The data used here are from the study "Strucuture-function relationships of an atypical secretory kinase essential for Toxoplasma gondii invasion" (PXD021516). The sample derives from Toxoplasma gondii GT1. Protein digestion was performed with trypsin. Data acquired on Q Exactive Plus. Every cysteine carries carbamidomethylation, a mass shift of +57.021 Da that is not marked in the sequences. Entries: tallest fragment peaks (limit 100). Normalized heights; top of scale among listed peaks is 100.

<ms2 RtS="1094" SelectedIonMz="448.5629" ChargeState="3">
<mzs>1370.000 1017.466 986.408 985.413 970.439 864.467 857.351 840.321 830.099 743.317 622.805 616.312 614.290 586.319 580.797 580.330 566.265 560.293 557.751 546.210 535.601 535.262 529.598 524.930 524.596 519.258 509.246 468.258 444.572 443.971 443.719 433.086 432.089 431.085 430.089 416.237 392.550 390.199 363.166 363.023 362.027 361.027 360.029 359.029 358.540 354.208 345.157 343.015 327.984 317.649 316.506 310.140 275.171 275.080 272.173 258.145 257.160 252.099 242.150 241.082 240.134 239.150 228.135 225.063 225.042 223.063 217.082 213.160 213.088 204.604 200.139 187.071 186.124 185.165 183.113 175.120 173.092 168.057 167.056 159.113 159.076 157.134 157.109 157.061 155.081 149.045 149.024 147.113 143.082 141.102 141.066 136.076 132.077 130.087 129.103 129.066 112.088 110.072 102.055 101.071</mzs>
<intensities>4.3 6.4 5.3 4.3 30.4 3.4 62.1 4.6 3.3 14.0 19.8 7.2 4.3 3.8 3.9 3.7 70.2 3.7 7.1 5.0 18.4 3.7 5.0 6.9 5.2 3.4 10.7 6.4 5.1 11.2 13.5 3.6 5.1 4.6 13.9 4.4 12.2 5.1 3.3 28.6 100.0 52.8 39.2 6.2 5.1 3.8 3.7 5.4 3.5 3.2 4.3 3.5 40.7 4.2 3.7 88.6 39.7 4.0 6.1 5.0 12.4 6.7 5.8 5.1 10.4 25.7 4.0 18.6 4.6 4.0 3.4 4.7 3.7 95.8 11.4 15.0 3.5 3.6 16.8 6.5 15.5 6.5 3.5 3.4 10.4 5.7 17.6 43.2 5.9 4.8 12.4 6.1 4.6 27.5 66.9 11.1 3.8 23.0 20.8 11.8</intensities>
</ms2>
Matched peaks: 147.113 -> y1, 275.171 -> y2, 390.199 -> y3, 586.319 -> y5, 509.246 -> y8(2+), 566.265 -> y9(2+), 622.805 -> y10(2+), 213.160 -> b2, 535.262 -> b9(2+), 129.103 -> y1-H2O, 130.087 -> y1-NH3, 257.160 -> y2-H2O, 258.145 -> y2-NH3, 557.751 -> y9-NH3(2+), 614.290 -> y10-NH3(2+), 185.165 -> a2, 468.258 -> int(DRPV), 546.210 -> int(NCDR), 101.071 -> immonium Q, 112.088 -> immonium R-NH3
Putative peptide: VLNCDRPVDQK
Est. probability: 99%
PTMs: only the fixed ones
Theoretical neutral mass: 1342.6663 Da
Mass error: +0.4 ppm
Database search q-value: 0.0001
Protein's organism: Toxoplasma gondii
Precursor neutral mass: 1342.667 Da